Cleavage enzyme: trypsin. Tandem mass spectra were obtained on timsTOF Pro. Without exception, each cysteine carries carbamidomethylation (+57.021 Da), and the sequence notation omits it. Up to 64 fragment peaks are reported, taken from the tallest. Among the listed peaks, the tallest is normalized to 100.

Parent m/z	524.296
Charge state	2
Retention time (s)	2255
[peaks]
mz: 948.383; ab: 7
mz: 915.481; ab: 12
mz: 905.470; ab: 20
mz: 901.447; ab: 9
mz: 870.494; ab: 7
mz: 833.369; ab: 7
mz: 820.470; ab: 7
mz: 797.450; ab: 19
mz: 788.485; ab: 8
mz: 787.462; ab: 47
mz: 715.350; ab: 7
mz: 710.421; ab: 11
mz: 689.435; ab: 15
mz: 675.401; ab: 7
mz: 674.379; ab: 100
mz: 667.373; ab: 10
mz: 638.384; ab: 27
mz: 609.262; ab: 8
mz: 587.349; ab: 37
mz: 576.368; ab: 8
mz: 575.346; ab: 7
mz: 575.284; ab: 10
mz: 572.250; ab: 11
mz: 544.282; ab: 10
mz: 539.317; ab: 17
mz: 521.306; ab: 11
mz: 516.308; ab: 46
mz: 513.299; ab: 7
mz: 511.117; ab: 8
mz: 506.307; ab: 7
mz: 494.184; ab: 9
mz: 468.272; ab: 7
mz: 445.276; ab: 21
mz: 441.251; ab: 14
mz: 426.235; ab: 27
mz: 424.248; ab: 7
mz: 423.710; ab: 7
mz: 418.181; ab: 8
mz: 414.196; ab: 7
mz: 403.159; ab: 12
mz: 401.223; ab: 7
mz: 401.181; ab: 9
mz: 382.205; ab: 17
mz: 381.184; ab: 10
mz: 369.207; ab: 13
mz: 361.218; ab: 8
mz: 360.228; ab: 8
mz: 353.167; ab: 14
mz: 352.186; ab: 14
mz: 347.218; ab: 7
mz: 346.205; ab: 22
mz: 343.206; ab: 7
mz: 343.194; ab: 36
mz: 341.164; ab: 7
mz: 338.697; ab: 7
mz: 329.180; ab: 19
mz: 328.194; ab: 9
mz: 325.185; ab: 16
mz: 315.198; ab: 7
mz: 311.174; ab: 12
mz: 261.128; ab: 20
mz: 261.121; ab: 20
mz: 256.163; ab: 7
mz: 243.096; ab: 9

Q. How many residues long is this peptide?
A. A total of 11 residues.

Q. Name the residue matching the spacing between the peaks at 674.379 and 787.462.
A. The difference is 113.083, which corresponds to leucine or isoleucine (L/I), residue mass 113.084.

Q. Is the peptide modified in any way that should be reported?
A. Yes, it has oxidation on M2.

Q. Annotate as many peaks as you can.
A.
261.13 b2
328.19 y4-18
329.18 y4-17
343.19 int. LSAA
346.21 y4
445.28 y5
516.31 y6
539.32 b6-64
587.35 y7
638.38 b7-64
674.38 y8
787.46 y9
870.49 y10-64

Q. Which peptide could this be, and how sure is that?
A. LM[Oxidation]LSAAVAAGK (0.99)

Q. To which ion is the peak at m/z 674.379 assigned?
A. The ion y8 gives the peak at m/z 674.379; it corresponds to the last 8 residues (SAAVAAGK), charge 1+.

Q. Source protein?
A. chitinase (LOC113094771, A0A6P6P5G7, Carassius auratus), residues 179 to 189; the same sequence is also encoded elsewhere (other genes: 2).

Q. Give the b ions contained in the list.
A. b2.

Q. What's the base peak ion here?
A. What appears at m/z 674.379 is y8, namely the last 8 residues (SAAVAAGK), charge 1+.